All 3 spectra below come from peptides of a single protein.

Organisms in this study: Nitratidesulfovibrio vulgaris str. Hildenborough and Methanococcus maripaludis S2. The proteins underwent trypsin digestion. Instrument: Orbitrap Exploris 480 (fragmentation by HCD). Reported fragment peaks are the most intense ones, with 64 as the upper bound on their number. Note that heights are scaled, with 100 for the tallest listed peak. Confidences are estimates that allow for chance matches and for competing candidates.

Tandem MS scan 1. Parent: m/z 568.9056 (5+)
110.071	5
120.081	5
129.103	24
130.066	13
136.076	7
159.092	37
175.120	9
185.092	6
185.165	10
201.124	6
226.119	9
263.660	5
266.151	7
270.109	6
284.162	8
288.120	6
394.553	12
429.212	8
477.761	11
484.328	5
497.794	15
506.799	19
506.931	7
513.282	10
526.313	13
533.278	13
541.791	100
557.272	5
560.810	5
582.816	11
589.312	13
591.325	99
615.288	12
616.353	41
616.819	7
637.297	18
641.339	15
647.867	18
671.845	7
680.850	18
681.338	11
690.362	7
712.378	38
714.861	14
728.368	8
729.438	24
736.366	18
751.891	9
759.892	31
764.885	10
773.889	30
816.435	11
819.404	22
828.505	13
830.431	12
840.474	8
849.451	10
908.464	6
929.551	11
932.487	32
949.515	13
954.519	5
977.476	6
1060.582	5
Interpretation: RVFADTELKGDAGWIVGANKADTHLR
Certainty: 99%
Other contenders: -
Fragment matches: 110.071 [imm H], 120.081 [b2-NH3++], 159.092 [imm W], 175.120 [y1], 263.660 [y4++], 270.109 [internal ADT-H2O], 288.120 [internal ADT], 394.553 [y11+++], 429.212 [internal NKAD], 477.761 [y8++], 513.282 [y9++], 526.313 [y4], 533.278 [y10-NH3++], 541.791 [y10++], 582.816 [y11-NH3++], 589.312 [b5], 591.325 [y11++], 616.819 [b11++], 641.339 [y5], 647.867 [y12++], 671.845 [b13-H2O++], 680.850 [b13++], 690.362 [b6], 712.378 [y6], 764.885 [b14-H2O++], 773.889 [b14++], 819.404 [b7], 830.431 [b15++], 840.474 [y7], 932.487 [b8], 954.519 [y8], 1060.582 [b9]

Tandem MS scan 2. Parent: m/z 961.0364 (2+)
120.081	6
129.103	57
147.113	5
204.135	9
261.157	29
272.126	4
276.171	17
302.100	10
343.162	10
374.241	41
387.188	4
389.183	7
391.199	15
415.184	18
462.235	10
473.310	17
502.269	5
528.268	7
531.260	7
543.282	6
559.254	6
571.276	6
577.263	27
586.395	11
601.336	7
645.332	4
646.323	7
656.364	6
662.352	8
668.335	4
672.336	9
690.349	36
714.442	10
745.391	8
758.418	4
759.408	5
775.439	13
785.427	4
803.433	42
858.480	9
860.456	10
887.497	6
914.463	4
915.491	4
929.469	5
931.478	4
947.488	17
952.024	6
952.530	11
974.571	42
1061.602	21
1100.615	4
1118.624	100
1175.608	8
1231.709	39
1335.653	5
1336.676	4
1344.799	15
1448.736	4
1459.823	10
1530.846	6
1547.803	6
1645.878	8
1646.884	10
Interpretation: FKDADLIGSPYQLVLGGK
Certainty: 99%
Other contenders: -
Fragment matches: 120.081 [imm F], 129.103 [y1-H2O], 147.113 [y1], 204.135 [y2], 261.157 [y3], 276.171 [b2], 302.100 [internal DAD], 374.241 [y4], 389.183 [internal PYQ], 391.199 [b3], 415.184 [internal DADL], 462.235 [b4], 473.310 [y5], 502.269 [internal PYQL], 559.254 [b5-H2O], 577.263 [b5], 586.395 [y6], 601.336 [internal PYQLV], 662.352 [a6], 668.335 [b12++], 672.336 [b6-H2O], 690.349 [b6], 775.439 [a7], 785.427 [b7-H2O], 803.433 [b7], 860.456 [b8], 887.497 [y17++], 929.469 [b9-H2O], 947.488 [b9], 952.024 [parent-H2O++], 952.530 [parent-H2O++ iso1], 974.571 [y9], 1061.602 [y10], 1100.615 [y11-H2O], 1118.624 [y11], 1231.709 [y12], 1335.653 [b12], 1344.799 [y13], 1448.736 [b13], 1459.823 [y14], 1530.846 [y15], 1547.803 [b14], 1645.878 [y16], 1646.884 [y16 iso1]

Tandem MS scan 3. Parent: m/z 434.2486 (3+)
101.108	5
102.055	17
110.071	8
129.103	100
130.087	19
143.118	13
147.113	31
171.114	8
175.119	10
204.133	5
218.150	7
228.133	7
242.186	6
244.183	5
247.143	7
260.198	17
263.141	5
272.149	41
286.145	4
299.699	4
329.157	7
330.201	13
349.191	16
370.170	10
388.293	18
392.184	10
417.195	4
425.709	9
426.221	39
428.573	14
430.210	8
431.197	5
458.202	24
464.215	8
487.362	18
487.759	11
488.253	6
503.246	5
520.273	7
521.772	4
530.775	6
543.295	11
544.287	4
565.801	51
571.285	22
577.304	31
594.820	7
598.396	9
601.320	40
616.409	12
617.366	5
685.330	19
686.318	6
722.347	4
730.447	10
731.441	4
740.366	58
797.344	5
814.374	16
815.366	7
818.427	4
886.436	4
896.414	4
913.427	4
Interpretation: GDRELNEVKLK
Certainty: 99%
Other contenders: -
Fragment matches: 101.108 [imm K], 102.055 [imm E], 129.103 [y1-H2O], 130.087 [y1-NH3], 147.113 [y1], 242.186 [y2-H2O], 244.183 [y4++], 260.198 [y2], 286.145 [b5++], 299.699 [y5-H2O++], 329.157 [b3], 388.293 [y3], 428.573 [parent-NH3+++], 458.202 [b4], 487.362 [y4], 571.285 [b5], 598.396 [y5-H2O], 616.409 [y5], 685.330 [b6], 730.447 [y6], 797.344 [b7-NH3], 814.374 [b7], 896.414 [b8-NH3], 913.427 [b8]

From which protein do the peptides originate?
Proline--tRNA ligase (proS, Q72CD8, Nitratidesulfovibrio vulgaris).

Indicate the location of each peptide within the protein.
GDRELNEVKLK (295-305), RVFADTELKGDAGWIVGANKADTHLR (342-367), FKDADLIGSPYQLVLGGK (515-532).

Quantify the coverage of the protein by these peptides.
covered=55; length=574 residues; coverage=10%